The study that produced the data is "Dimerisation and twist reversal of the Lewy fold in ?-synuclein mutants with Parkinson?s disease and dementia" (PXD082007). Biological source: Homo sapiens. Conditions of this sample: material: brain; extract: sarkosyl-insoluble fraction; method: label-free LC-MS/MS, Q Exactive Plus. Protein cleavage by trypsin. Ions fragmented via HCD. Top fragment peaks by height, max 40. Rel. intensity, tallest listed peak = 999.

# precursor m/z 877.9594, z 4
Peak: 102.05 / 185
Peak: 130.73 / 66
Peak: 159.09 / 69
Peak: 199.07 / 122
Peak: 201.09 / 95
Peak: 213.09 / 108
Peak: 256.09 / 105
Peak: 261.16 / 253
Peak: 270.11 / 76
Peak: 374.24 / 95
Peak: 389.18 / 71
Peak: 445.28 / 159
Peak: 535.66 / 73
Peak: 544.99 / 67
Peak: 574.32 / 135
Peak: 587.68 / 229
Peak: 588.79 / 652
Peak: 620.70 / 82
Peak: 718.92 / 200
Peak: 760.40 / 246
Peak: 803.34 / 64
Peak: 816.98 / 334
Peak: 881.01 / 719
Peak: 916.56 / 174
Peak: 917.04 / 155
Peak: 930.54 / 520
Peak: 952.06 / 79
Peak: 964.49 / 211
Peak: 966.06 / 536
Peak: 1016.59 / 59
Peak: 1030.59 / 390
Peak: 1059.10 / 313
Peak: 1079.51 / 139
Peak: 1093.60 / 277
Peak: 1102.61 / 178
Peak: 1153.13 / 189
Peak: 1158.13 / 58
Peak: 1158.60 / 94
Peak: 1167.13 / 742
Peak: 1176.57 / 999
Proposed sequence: TGAQELLRVLRAQPVQVAEGSEPDGFWEALGGK
Match probability: 0.99
Other possibilities: -
Modified residues: none; Monoisotopic mass: 3507.8110 Da; Mass error: -0.7 ppm; Bonds covered: 16 of 32; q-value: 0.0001; Source protein: Gelsolin (GSN, P06396); Position in protein: 616-648; Observed mass: 3507.808 Da; Residues the ladder does not order: T1-Q13, P14-V15, G25-F26, G31-K33
Peak annotations: y3 = 261.16; y4 = 374.24; y5 = 445.28; y6 = 574.32; y7 = 760.40; y9 = 964.49; y10 = 1079.51; y11 = 1176.57; y11^2 = 588.79; b13^2 = 718.92; b15^2 = 816.98; b15^3 = 544.99; b16^2 = 881.01; b16^3 = 587.68; b17^2 = 930.54; b17^3 = 620.70; b18^2 = 966.06; b19^2 = 1030.59; b20^2 = 1059.10; b21^2 = 1102.61; b22^2 = 1167.13; b21-18^2 = 1093.60; b22-18^2 = 1158.13; internal-AE = 201.09; internal-PD = 213.09; internal-PDG = 270.11; E immonium = 102.05; W immonium = 159.09